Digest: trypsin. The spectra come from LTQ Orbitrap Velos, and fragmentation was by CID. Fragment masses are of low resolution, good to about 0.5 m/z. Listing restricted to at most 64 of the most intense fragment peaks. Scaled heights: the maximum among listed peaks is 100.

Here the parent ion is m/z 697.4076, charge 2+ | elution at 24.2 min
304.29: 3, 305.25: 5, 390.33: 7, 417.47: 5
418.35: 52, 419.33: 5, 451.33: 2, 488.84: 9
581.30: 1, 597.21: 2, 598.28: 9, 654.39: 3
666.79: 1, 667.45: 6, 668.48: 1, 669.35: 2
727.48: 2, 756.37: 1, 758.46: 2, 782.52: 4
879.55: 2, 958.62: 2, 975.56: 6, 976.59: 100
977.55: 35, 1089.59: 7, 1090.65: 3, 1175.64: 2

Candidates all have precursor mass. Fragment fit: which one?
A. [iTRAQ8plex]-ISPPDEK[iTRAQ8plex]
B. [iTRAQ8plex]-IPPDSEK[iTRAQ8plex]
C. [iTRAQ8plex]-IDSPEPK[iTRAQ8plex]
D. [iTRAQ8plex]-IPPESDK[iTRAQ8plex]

Best fit: B
b and y ions that find a matching peak: 4 for A, 8 for B, 4 for C and 6 for D.

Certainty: probable
Lower-ranked matches: [iTRAQ8plex]-LPPDSEK[iTRAQ8plex] | outside chance
Assigned peaks (best match): y1 (451.33), y3 (667.45), y4 (782.52), y5 (879.55), y6 (976.59), y6^2 (488.84), b1 (418.35), b4 (727.48), y6-H2O (958.62), a1 (390.33), b1 M+1 (419.33), y3 M+1 (668.48), y6 M+1 (977.55)